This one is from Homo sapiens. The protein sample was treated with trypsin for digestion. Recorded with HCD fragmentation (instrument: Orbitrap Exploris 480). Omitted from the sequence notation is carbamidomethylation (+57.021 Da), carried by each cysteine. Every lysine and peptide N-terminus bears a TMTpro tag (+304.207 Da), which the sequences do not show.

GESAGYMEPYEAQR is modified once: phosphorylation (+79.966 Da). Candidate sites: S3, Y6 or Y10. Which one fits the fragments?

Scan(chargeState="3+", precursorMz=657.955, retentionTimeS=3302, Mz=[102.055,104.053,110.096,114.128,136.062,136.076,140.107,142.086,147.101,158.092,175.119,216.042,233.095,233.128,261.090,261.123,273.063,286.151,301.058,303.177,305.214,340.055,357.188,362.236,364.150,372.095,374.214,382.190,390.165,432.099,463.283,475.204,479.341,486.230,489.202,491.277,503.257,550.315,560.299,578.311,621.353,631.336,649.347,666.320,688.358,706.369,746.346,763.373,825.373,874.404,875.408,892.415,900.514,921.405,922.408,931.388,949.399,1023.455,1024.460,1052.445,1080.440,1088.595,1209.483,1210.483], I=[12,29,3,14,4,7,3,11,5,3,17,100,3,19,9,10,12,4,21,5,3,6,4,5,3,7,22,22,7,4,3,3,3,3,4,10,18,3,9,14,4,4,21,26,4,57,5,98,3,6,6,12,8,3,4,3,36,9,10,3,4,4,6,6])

Y6, not S3, is consistent with b3 at 578.311, b4 at 649.347 and b5 at 706.369. The fragment evidence, y5 at 666.320, y6 at 763.373 and b6 at 949.399, agrees with Y6 but not with Y10. The modification sits at Y6, so the peptide is GESAGY[Phospho]MEPYEAQR.

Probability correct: 99%
Fragment annotation:
E immonium: 102.055
M immonium: 104.053
Y immonium: 136.076
y1-NH3: 158.092
y1: 175.119
Y(ph) immonium: 216.042
int. ME-CO: 233.095
int. PY-CO: 233.128
int. ME: 261.090
int. PY: 261.123
int. GY[Phospho]-CO: 273.063
y2-NH3: 286.151
int. GY[Phospho]: 301.058
y2: 303.177
cleaved tag: 305.214
y3-NH3: 357.188
b1: 362.236
int. YEA: 364.150
int. AGY[Phospho]: 372.095
y3: 374.214
y6++: 382.190
int. EPY: 390.165
int. GY[Phospho]M: 432.099
a2: 463.283
y4-NH3: 486.230
b2: 491.277
y4: 503.257
a3: 550.315
b3-H2O: 560.299
b3: 578.311
a4: 621.353
b4-H2O: 631.336
b4: 649.347
y5: 666.320
b5-H2O: 688.358
b5: 706.369
y6-NH3: 746.346
y6: 763.373
y7-H2O: 874.404
y7: 892.415
a6: 921.405
a6 iso1: 922.408
b6-H2O: 931.388
b6: 949.399
y8: 1023.455
y8 iso1: 1024.460
a7: 1052.445
b7: 1080.440
b8: 1209.483
b8 iso1: 1210.483